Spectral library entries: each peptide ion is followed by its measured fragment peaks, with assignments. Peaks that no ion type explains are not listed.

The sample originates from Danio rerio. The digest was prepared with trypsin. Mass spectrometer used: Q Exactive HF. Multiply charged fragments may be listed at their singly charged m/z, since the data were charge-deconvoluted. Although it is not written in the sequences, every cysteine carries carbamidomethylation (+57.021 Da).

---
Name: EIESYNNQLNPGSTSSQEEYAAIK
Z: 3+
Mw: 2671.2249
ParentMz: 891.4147
mz: [212.103, 215.140, 217.081, 224.103, 225.124, 228.134, 242.112, 243.134, 260.197, 331.234, 343.163, 354.167, 402.270, 441.198, 565.336, 694.372, 823.425, 832.350, 934.442, 951.479, 960.412, 978.421, 1038.514, 1091.504, 1125.544, 1205.542, 1226.593, 1313.622, 1370.645, 1449.687, 1467.696, 1581.738]
intensity: [3, 16, 3, 3, 8, 3, 3, 5, 6, 4, 3, 4, 6, 4, 4, 7, 11, 4, 4, 8, 4, 9, 23, 3, 28, 5, 14, 13, 9, 9, 100, 7]
annotation: ["int NP", "a(2)", "int ES", "int PGS-H2O", "b(2)-H2O", "int LN", "int PGS", "b(2)", "y(2)", "y(3)", "int PGST", "b(3)-H2O", "y(4)", "b(4)-H2O", "y(5)", "y(6)", "y(7)", "b(7)-H2O", "y(8)-NH3", "y(8)", "b(8)-H2O", "b(8)", "y(9)", "b(9)", "y(10)", "b(10)", "y(11)", "y(12)", "y(13)", "y(14)-H2O", "y(14)", "y(15)"]
ID confidence: 0.99

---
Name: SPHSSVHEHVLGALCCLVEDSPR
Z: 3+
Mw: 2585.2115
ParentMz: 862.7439
mz: [304.141, 322.150, 359.203, 474.230, 603.275, 702.344, 815.425, 970.448, 975.457, 998.442, 1069.513, 1097.514, 1135.488, 1210.596, 1248.575, 1267.633, 1319.611, 1338.656, 1376.628, 1451.745, 1489.717, 1588.764, 1611.775, 2178.061, 2265.075, 2384.143, 2402.132]
intensity: [12, 10, 35, 11, 29, 37, 22, 12, 39, 34, 12, 32, 82, 14, 34, 33, 23, 42, 100, 13, 79, 12, 9, 12, 29, 10, 62]
annotation: ["b(3)-H2O", "b(3)", "y(3)", "y(4)", "y(5)", "y(6)", "y(7)", "a(9)", "y(8)", "b(9)", "a(10)", "b(10)", "y(9)", "b(11)", "y(10)", "b(12)", "y(11)", "b(13)", "y(12)", "b(14)", "y(13)", "y(14)", "b(15)", "y(19)", "y(20)", "y(21)-H2O", "y(21)"]
ID confidence: 0.99

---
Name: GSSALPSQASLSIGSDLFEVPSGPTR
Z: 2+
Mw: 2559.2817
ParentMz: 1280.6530
mz: [285.119, 295.141, 303.128, 313.150, 384.188, 388.221, 398.204, 416.217, 517.276, 584.302, 614.325, 713.389, 799.401, 842.435, 981.499, 989.509, 1102.591, 1304.647, 1361.674, 1474.739, 1561.794, 1674.867, 1761.899, 1832.936, 2145.087]
intensity: [10, 4, 10, 6, 5, 11, 8, 3, 3, 5, 100, 17, 3, 3, 4, 4, 9, 12, 73, 22, 26, 12, 31, 20, 58]
annotation: ["b(4)-H2O", "int PSQ-H2O", "b(4)", "int PSQ", "int PSQA", "a(5)", "b(5)-H2O", "b(5)", "y(5)", "int PSQASL", "y(6)", "y(7)", "b(9)", "y(8)", "b(11)-H2O", "y(9)", "y(10)", "y(12)", "y(13)", "y(14)", "y(15)", "y(16)", "y(17)", "y(18)", "y(21)"]
ID confidence: 0.99